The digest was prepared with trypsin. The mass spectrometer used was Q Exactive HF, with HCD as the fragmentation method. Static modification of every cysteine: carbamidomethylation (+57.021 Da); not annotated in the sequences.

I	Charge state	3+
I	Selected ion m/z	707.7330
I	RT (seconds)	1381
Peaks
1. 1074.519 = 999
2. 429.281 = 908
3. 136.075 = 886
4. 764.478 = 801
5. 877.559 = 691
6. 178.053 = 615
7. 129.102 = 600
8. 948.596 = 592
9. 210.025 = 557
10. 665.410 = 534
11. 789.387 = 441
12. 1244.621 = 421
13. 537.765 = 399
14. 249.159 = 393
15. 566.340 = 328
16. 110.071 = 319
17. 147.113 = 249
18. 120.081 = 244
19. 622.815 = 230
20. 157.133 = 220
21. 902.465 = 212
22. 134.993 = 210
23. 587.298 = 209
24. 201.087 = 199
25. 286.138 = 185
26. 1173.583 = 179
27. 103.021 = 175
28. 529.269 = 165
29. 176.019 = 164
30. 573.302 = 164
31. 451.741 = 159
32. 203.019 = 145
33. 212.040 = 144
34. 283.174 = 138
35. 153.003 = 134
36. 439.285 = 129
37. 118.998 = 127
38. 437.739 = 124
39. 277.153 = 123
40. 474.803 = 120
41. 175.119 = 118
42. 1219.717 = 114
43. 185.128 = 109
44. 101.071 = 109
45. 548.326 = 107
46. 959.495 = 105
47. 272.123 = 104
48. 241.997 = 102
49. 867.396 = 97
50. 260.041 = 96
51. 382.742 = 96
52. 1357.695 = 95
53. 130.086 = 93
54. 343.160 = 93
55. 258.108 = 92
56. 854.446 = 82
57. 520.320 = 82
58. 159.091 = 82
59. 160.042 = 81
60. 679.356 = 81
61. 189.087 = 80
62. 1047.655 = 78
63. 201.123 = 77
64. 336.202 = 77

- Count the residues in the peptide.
  The peptide has 20 residues.

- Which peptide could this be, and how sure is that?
  GVDRTPYLGDVAIVVHPGKK
ID confidence: 99%

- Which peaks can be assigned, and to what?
  110.071: immonium H
129.102: a2
130.086: y1-NH3
136.075: immonium Y
147.113: y1
157.133: int AI-CO
185.128: int AI
249.159: int YL-CO
272.123: b3
277.153: int YL
283.174: int PGK
286.138: int LGD
336.202: int VVH
343.160: int GDVA
382.742: y7++
429.281: y4
439.285: y8++
451.741: b8++
474.803: y9++
529.269: b5
537.765: b10++
566.340: y5
587.298: b11++
622.815: b12++
665.410: y6
679.356: b13++
764.478: y7
789.387: b7
877.559: y8
902.465: b8
948.596: y9
959.495: b9
1047.655: y10
1074.519: b10
1173.583: b11
1219.717: y12
1244.621: b12
1357.695: b13

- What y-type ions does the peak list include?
  y1, y4, y5, y6, y7, y8, y9, y10 and y12.